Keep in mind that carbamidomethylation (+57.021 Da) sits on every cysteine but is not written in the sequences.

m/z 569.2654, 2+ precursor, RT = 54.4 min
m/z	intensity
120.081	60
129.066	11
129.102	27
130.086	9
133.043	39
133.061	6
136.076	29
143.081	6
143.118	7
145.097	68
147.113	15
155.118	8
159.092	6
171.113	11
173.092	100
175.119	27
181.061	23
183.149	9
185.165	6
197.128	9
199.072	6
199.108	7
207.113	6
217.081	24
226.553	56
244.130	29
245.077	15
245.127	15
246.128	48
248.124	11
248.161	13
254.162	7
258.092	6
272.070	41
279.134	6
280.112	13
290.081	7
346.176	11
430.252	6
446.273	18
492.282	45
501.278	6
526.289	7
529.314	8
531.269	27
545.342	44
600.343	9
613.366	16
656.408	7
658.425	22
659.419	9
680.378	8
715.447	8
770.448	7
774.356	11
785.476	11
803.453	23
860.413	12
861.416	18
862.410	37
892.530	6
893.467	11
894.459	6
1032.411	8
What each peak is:
120.081 → F immonium
492.282 → y4+
129.102 → y1-H2O+
217.081 → a2+
245.077 → b2+
147.113 → y1+
248.161 → y2+
130.086 → y1-NH3+
Best hit: DEGNMVPFTK
Estimated confidence: medium, 75%
Observed mass: 1136.516 Da

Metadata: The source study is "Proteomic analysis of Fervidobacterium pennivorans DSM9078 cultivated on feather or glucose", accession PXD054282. The sample is from Fervidobacterium pennivorans DSM 9078. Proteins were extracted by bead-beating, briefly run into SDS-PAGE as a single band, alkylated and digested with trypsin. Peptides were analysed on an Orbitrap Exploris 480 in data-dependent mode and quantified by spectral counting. Conditions of this sample: strain: DSM 9078; genome: CP003260. Protease: trypsin. Which instrument? Orbitrap Exploris 480.